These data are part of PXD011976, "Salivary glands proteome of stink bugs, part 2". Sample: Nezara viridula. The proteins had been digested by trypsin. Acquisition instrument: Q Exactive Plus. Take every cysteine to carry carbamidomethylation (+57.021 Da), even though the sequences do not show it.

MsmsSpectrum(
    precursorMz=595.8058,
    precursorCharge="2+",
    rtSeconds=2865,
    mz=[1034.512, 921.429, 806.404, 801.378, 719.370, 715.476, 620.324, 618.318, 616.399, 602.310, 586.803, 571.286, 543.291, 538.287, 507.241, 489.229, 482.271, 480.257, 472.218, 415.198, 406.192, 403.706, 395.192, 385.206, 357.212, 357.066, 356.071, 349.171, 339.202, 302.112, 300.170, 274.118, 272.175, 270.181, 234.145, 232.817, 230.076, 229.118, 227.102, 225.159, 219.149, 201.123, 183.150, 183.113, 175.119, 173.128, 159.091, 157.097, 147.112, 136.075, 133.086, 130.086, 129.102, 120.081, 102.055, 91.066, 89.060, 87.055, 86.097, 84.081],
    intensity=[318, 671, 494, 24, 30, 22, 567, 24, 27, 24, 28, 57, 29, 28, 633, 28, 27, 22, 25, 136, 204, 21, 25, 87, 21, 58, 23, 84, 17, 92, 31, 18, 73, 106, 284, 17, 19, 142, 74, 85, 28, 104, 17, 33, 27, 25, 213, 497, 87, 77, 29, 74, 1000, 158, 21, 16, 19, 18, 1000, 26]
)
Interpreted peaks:
147.112,y1
234.145,y2
349.171,y3
406.192,y4
507.241,y5
620.324,y6
806.404,y7
403.706,y7^2
921.429,y8
1034.512,y9
157.097,b2
270.181,b3
385.206,b4
571.286,b5
130.086,y1-17
489.229,y5-18
602.310,y6-18
395.192,y7-17^2
129.102,a2
357.212,a4
543.291,a5
586.803,p-18^2
201.123,internal-LD-28
229.118,internal-LD
272.175,internal-WI-28
274.118,internal-DW-28
300.170,internal-WI
302.112,internal-DW
415.198,internal-LDW
84.081,immonium K-17
86.097,immonium L/I
159.091,immonium W
Best hit: GVLDWITGDSK
Assignment confidence: 0.99
Competing matches: -
Modified residues: none
Elemental formula: C53H83N13O18
Monoisotopic mass: 1189.5979 Da
Mass error: -0.7 ppm
Share of listed intensity explained: 88%
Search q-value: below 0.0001
Protein: Vesicle transport protein GOT1B (NEZAVI_LOCUS5504, A0A9P0E734)
Protein positions: 126-136
Neutral mass: 1189.597 Da
Order not shown by the fragments: G1-V2